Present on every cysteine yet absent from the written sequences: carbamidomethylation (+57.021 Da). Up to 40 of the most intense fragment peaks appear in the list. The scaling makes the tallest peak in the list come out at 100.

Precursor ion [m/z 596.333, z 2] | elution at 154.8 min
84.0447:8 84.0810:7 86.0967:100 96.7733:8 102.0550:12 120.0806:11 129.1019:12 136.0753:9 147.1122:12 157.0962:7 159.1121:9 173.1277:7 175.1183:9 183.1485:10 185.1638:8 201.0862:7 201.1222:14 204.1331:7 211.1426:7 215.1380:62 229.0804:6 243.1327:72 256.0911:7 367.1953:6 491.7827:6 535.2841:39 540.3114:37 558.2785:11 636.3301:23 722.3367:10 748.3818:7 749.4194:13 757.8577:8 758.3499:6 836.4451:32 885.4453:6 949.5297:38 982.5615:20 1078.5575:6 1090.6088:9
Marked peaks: E-H2O immonium at 84.0447; K-NH3 immonium at 84.0810; L/I immonium at 86.0967; E immonium at 102.0550; y(1)-H2O at 129.1019; Y immonium at 136.0753; y(1) at 147.1122; internal-LS-CO at 173.1277; internal-LS at 201.1222; y(2) at 204.1331; a(2) at 215.1380; b(2) at 243.1327; y(3) at 367.1953; y(5) at 535.2841; y(6) at 636.3301; y(7) at 749.4194; y(8) at 836.4451; y(9) at 949.5297
Candidates, best first:
* LELSLTPAYGK [99%]
Mods: none
Chemical formula: C55H90N12O17
Theoretical neutral mass: 1190.6547 Da
Intensity explained: 69%
Measured neutral mass: 1190.651 Da
Stretches of unproven order: L1-E2, P7-A8

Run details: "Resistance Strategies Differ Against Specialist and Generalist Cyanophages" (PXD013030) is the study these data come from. Conditions of this sample: organism: Synechococcus; treatment: cyanophage infection. Digested with trypsin. Note that the data were acquired on Q Exactive with HCD fragmentation.